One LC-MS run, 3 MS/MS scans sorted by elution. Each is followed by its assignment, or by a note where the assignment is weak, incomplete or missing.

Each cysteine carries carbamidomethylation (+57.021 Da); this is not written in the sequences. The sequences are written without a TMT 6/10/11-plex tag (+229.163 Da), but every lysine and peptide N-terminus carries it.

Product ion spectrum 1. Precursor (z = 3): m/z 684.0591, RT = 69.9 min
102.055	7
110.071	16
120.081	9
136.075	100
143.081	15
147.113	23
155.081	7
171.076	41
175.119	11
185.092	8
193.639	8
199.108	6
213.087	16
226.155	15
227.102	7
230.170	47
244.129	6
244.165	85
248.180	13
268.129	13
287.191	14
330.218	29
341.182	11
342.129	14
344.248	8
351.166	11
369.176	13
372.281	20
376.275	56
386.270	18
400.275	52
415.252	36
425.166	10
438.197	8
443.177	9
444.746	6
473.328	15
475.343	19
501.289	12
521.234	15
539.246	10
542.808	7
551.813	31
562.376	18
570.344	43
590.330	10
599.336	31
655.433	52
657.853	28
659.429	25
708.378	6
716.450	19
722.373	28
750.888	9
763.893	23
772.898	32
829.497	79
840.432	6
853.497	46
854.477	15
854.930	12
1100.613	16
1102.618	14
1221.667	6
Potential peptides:
1. GIP[Oxidation]GLP[Oxidation]GPP[Oxidation]GTP[Oxidation]GPSVK	70%
Marked peaks:
230.170 tag ion
268.129 int(P[Oxidation]GP)
287.191 b1
330.218 y4++
341.182 int(GLP[Oxidation]G)
369.176 int(PP[Oxidation]GT)
372.281 a2
376.275 y1
400.275 b2
415.252 y6++
438.197 int(P[Oxidation]GPP[Oxidation]G)
475.343 y2
539.246 int(P[Oxidation]GPP[Oxidation]GT)
562.376 y3
570.344 b4
590.330 y10-H2O++
599.336 y10++
659.429 y4
716.450 y5
829.497 y6
853.497 b7
1100.613 y9
1221.667 b11

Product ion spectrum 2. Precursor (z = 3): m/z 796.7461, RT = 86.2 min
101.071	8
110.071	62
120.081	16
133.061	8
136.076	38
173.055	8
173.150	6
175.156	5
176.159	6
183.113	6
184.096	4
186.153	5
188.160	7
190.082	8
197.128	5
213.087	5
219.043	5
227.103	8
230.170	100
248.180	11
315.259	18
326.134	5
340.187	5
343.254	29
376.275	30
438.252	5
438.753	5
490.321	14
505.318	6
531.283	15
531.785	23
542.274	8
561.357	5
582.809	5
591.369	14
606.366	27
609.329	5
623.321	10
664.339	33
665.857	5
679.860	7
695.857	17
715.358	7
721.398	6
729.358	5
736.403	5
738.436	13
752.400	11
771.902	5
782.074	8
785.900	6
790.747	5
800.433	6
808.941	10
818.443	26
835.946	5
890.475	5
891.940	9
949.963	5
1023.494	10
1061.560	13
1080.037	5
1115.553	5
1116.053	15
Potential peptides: no confident match

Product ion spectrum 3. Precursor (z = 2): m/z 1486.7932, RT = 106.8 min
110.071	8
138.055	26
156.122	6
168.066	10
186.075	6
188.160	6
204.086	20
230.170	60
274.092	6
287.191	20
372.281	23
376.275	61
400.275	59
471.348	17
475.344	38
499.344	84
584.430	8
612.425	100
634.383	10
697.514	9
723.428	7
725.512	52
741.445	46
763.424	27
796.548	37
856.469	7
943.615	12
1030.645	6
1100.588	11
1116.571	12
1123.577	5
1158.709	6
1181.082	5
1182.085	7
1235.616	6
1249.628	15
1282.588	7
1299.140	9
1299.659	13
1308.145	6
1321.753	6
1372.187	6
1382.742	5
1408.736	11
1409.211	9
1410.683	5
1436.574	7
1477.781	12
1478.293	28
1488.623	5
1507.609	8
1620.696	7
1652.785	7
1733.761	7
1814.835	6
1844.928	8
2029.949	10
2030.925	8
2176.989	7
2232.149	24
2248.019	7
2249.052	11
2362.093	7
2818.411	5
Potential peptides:
1. GLVLIAFSQYLQQCPFDEHVK and a sodium ion in place of a proton (+21.982 Da), position not fixed by the fragments	90%
Marked peaks:
110.071 imm H
230.170 tag ion
287.191 b1
372.281 a2
376.275 y1
400.275 b2
471.348 a3
475.344 y2
499.344 b3
584.430 a4
612.425 b4
697.514 a5
723.428 y4-H2O
725.512 b5
741.445 y4
796.548 b6
943.615 b7
1030.645 b8
1158.709 b9
1181.082 y17++
1249.628 b19++
1282.588 y8
1299.140 b20++
1321.753 b10
1410.683 y9
1477.781 parent-H2O++
1478.293 parent-NH3++
1814.835 y12
2029.949 y14
2176.989 y15
2232.149 b17

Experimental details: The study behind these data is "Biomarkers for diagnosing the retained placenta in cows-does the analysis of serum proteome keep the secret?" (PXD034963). Source species: Bos taurus. The study asked whether the serum proteome of dairy cows reveals biomarkers of retained placenta. Serum collected 12-24 h after calving from 9 cows with retained placenta and 6 with physiologic puerperium was compared by TMT-labelled LC-MS/MS, with each run holding five samples plus a pooled internal standard. Recorded for this sample: material: serum; time: 12-24 h after calving; mixed groups: retained placenta and physiologic puerperium samples plus pooled internal standard. The enzyme used for digestion was trypsin. For these measurements the instrument was Q Exactive.